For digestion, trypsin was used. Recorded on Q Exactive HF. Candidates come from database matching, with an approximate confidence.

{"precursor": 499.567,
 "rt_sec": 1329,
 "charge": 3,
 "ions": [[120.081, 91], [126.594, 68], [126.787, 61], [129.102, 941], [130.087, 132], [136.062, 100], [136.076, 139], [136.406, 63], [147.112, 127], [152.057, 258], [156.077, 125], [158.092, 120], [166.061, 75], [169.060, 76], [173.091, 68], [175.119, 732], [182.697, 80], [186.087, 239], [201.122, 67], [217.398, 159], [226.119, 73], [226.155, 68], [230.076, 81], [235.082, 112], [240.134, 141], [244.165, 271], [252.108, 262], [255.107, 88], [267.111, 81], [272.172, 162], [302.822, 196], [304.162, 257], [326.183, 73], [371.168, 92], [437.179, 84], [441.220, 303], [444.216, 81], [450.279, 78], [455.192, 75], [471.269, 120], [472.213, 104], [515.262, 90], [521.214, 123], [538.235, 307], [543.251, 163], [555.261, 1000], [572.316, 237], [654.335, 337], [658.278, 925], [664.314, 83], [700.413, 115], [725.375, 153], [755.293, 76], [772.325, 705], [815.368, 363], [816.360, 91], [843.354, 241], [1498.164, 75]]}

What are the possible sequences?
[Acetyl]-GDRTADNAVNHER
Confidence: confident, 99%

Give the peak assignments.
175.119: y1 | 304.162: y2 | 441.220: y3 | 555.261: y4 | 654.335: y5 | 725.375: y6 | 371.168: b3 | 186.087: b3(2+) | 472.213: b4 | 543.251: b5 | 658.278: b6 | 772.325: b7 | 843.354: b8 | 158.092: y1-NH3 | 538.235: y4-NH3 | 455.192: b4-NH3 | 755.293: b7-NH3 | 815.368: a8 | 173.091: internal TA | 230.076: internal DN | 252.108: internal NH | 267.111: internal HE

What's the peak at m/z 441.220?
What appears at m/z 441.220 is y3, namely the last 3 residues (HER), charge 1+.

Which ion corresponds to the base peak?
The identity of the m/z 555.261 peak is y4: the last 4 residues (NHER), charge 1+.

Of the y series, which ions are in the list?
y1, y2, y3, y4, y5 and y6.